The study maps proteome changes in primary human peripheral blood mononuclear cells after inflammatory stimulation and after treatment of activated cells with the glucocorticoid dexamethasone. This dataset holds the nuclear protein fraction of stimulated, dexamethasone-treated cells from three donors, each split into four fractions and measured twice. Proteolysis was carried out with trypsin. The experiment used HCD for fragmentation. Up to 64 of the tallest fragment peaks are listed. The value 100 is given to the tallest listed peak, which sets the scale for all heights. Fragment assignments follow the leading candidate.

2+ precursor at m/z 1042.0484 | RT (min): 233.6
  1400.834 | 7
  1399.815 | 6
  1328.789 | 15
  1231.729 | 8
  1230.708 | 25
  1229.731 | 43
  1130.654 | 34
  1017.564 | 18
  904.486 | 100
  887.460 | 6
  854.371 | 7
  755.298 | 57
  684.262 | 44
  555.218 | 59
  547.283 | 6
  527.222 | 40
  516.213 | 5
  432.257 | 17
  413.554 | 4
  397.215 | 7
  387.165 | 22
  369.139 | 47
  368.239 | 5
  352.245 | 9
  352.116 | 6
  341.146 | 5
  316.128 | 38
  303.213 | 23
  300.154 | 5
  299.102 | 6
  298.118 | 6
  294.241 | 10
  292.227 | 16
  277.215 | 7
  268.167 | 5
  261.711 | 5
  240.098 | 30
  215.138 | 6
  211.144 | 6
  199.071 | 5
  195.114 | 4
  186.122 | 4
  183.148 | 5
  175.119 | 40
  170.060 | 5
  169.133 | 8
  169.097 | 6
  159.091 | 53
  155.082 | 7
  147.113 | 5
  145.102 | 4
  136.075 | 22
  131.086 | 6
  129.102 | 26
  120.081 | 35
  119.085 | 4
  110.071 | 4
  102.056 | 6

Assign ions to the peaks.
y1 +R at 175.119; y2 +K at 303.213; y3 +E at 432.257; y4 +D at 547.283; y7 +PFI at 904.486; y8 +I at 1017.564; y9 +L at 1130.654; y10 +V at 1229.731; y11 +V at 1328.789; y12 +A at 1399.815; b2 +[Gln->pyro-Glu]-QQ at 240.098; b3 +E at 369.139; b4 +W at 555.218; b5 +E at 684.262; b6 +A at 755.298; b7 +V at 854.371; y7-NH3 at 887.460; b3-NH3 at 352.116; a3 at 341.146; a4 at 527.222; int IP-CO at 183.148; int IP at 211.144; int EW-H2O at 298.118; int EAV at 300.154; int EW at 316.128; int WEA at 387.165; imm E at 102.056; imm F at 120.081; imm W at 159.091

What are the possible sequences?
{"[Gln->pyro-Glu]-QQEWEAVVLIPFIDEKR": "99%"}

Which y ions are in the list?
y1, y2, y3, y4, y7, y8, y9, y10, y11 and y12.